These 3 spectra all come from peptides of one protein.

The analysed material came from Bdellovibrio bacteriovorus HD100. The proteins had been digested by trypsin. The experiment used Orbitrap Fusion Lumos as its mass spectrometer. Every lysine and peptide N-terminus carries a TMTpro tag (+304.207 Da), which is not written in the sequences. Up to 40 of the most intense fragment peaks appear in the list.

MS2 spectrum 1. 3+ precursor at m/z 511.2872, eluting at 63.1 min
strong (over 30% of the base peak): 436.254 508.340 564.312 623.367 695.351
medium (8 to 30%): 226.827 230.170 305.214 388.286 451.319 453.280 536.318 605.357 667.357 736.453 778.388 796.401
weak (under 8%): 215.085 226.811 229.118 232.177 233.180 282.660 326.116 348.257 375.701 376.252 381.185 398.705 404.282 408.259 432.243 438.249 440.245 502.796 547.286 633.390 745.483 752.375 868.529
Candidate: MQMTLDGK
Posterior probability: 99%
Peak labels: 451.319 y1, 508.340 y2, 623.367 y3, 736.453 y4, 436.254 b1, 564.312 b2, 695.351 b3, 796.401 b4, 605.357 y3-H2O, 547.286 b2-NH3, 778.388 b4-H2O, 408.259 a1, 536.318 a2, 667.357 a3, 229.118 internal-LD, 305.214 cleaved tag

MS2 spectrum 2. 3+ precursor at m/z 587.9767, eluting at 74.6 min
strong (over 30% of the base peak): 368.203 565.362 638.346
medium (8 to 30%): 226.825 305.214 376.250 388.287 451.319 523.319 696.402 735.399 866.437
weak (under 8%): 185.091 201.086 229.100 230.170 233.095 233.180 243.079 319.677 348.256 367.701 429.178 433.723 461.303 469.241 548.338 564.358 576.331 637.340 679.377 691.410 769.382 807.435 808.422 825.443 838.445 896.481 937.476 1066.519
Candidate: AFDPMAEMNK
Posterior probability: 99%
Peak labels: 451.319 y1, 565.362 y2, 696.402 y3, 825.443 y4, 896.481 y5, 376.250 b1, 523.319 b2, 638.346 b3, 735.399 b4, 866.437 b5, 937.476 b6, 1066.519 b7, 548.338 y2-NH3, 679.377 y3-NH3, 807.435 y4-H2O, 808.422 y4-NH3, 348.256 a1, 838.445 a5, 201.086 internal-AE, 229.100 internal-PM, 429.178 internal-PMAE, 305.214 cleaved tag

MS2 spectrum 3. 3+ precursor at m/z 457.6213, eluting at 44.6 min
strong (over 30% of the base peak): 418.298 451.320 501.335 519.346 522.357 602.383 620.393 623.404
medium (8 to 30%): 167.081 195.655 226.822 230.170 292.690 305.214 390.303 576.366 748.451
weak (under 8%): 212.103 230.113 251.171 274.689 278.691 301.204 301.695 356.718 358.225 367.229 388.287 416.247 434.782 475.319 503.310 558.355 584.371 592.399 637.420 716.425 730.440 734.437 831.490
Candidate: ITTQTAK
Posterior probability: 99%
Peak labels: 451.320 y1, 522.357 y2, 623.404 y3, 418.298 b1, 519.346 b2, 620.393 b3, 748.451 b4, 734.437 y4-NH3, 367.229 y4-H2O++, 501.335 b2-H2O, 602.383 b3-H2O, 730.440 b4-H2O, 831.490 b5-H2O, 390.303 a1, 592.399 a3, 212.103 internal-TQ-H2O, 230.113 internal-TQ, 305.214 cleaved tag

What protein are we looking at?
DUF3617 domain-containing protein (Bd2314, Q6MKR9).

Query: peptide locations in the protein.
MQMTLDGK (31-38), AFDPMAEMNK (39-48), ITTQTAK (104-110).

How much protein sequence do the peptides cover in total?
Covered: 25 of 171 residues = 15%.